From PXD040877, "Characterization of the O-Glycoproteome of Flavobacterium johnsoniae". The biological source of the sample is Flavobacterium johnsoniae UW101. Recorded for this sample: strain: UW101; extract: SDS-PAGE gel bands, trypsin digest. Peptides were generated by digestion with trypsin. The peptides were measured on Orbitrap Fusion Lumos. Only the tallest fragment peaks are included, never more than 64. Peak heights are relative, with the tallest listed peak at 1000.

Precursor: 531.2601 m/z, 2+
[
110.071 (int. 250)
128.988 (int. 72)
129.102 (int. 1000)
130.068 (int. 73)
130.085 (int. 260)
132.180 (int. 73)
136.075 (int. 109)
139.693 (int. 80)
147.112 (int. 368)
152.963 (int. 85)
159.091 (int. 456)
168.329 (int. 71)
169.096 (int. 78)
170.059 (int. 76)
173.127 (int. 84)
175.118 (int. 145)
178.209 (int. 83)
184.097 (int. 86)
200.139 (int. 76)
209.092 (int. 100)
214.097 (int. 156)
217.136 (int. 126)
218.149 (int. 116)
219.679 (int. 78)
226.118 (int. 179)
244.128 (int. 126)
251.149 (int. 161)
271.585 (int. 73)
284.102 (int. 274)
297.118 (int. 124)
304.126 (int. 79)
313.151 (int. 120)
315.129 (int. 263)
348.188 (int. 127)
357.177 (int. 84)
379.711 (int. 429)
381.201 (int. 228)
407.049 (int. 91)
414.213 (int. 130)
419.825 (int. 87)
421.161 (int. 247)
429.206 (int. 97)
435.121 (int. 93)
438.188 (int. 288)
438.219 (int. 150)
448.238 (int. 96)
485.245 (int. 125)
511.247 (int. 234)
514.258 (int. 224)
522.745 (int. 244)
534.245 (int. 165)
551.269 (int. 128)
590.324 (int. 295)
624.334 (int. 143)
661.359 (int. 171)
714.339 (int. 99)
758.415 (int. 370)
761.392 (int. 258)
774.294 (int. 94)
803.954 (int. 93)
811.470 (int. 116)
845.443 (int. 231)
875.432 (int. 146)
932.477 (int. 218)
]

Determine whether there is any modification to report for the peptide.
None.

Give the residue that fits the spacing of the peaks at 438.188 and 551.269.
The peaks are 113.081 apart, matching leucine or isoleucine (L/I) with residue mass 113.084.

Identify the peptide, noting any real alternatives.
WNHLYSNK
Confidence: 0.99

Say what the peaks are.
y1: 147.112
y3: 348.188
y4: 511.247
y5: 624.334
y6: 761.392
y6^2: 381.201
y7: 875.432
y7^2: 438.219
b3: 438.188
b4: 551.269
b5: 714.339
y1-H2O: 129.102
y1-NH3: 130.085
y2-NH3: 244.128
b2-NH3: 284.102
b3-NH3: 421.161
b4-NH3: 534.245
parent-NH3^2: 522.745
int(HLY): 414.213
imm(H): 110.071
imm(Y): 136.075
imm(W): 159.091

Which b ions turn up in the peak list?
b3, b4 and b5.

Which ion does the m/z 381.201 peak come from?
The annotation at m/z 381.201 is y6^2, which stands for the last 6 residues (HLYSNK), charge 2+.

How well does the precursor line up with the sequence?
The expected m/z is 531.2618, making the error -3.2 ppm.

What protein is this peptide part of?
isocitrate dehydrogenase (NADP(+)) (Fjoh_2180, A5FHV3), residues 337 to 344.